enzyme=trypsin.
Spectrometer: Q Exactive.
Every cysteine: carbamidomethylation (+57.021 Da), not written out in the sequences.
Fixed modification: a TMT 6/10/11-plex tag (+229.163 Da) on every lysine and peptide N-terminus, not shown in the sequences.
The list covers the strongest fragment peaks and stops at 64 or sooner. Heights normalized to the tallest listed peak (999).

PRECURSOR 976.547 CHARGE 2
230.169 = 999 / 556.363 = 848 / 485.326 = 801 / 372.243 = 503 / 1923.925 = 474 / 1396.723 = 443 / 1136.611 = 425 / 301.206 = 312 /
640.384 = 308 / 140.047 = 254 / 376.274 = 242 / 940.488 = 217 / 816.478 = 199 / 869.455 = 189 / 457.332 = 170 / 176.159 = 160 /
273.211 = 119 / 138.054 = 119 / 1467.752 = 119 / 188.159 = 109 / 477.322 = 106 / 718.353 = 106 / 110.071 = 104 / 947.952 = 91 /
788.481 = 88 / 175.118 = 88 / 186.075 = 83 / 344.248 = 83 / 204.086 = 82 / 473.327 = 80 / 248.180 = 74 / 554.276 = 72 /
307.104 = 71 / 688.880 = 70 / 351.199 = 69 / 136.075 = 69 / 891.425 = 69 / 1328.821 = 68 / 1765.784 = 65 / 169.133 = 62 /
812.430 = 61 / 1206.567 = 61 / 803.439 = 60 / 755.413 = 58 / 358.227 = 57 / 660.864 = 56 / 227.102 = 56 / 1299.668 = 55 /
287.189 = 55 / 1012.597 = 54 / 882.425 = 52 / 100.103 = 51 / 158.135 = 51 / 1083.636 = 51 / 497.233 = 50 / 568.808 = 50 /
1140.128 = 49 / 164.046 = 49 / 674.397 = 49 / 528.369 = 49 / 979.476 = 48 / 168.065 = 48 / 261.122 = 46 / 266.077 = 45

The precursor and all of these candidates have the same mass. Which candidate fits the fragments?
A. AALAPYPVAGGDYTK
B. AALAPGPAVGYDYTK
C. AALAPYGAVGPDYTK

The answer is A.

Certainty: very high, 99%
What each peak is: 136.075: imm Y | 230.169: intact tag | 261.122: int(PY) | 273.211: a1 | 301.206: b1 | 344.248: a2 | 372.243: b2 | 376.274: y1 | 457.332: a3 | 477.322: y2 | 485.326: b3 | 497.233: int(PVAGGD) | 528.369: a4 | 556.363: b4 | 568.808: y9++ | 640.384: y3 | 755.413: y4 | 788.481: a6 | 812.430: y5 | 816.478: b6 | 869.455: y6 | 940.488: y7 | 1012.597: b8 | 1083.636: b9 | 1136.611: y9 | 1299.668: y10 | 1396.723: y11 | 1467.752: y12